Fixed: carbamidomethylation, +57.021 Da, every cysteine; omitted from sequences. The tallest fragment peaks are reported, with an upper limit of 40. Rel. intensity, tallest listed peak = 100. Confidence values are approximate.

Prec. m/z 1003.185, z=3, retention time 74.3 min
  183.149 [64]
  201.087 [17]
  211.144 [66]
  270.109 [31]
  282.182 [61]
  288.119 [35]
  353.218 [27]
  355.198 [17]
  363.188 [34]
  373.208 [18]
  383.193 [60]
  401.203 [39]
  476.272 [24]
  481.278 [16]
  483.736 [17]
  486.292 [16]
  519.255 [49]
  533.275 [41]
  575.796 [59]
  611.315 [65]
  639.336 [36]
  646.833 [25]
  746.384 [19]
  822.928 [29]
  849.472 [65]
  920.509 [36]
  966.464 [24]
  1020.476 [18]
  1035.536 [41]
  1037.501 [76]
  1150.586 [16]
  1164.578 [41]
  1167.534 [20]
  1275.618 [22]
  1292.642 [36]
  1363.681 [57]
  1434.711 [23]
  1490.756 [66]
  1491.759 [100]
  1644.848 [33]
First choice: AAGNPNNLVDALAAAPLAAQEDAPIYLTDK
Confidence: near certain
PTMs: none
Calculated monoisotopic mass: 3006.5298 Da
Cleavages seen: 12 of 29
Measured neutral mass: 3006.533 Da
Order not shown by the fragments: A1-D10, P16-L17, A18-Q20, P24-I25, T28-K30
Identified fragments: 183.149 is PL-CO internal | 211.144 is PL internal | 282.182 is APL internal | 353.218 is AAPL internal | 363.188 is y3 | 476.272 is y4 | 481.278 is PLAAQ internal | 639.336 is y5 | 822.928 is y15++ | 849.472 is y7 | 920.509 is y8 | 966.464 is b10 | 1020.476 is b11-NH3 | 1035.536 is y9 | 1037.501 is b11 | 1150.586 is b12 | 1164.578 is y10 | 1434.711 is y13

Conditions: The proteins underwent trypsin digestion. The instrument in this experiment was Orbitrap Exploris 480; ions were fragmented by HCD.